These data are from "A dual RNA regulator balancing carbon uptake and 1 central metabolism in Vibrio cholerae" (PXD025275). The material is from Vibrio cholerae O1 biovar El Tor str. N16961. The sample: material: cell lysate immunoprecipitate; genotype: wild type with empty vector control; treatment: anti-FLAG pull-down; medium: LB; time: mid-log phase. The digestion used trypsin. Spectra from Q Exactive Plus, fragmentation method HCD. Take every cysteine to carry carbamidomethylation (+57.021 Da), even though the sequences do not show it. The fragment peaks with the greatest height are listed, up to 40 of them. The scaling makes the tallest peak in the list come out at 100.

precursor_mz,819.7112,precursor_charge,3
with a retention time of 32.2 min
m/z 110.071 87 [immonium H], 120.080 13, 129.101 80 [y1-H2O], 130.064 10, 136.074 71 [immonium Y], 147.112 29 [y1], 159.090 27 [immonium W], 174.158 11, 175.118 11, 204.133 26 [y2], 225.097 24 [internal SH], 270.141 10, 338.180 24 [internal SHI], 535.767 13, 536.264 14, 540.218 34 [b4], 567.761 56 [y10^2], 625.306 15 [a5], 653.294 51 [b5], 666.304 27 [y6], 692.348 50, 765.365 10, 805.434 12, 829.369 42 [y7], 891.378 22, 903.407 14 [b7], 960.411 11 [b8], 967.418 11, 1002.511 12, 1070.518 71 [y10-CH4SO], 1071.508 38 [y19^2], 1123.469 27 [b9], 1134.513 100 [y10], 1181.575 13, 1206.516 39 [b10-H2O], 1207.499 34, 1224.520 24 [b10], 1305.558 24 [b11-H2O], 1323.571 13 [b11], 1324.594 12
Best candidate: WESHIYSGYTVPAHYDSM(+15.99)IGK
Certainty: high
PTMs: oxidation on M18
Molecular formula: C112H157N27O34S
Calculated monoisotopic mass: 2456.1107 Da
Intensity explained: 79%
Source protein: Biotin carboxylase (VC_0295, Q9KV62)
Protein's organism: Vibrio cholerae
Order taken from the database: W1-E2, S3-H4, Y6-S7, P12-H14, D16-I19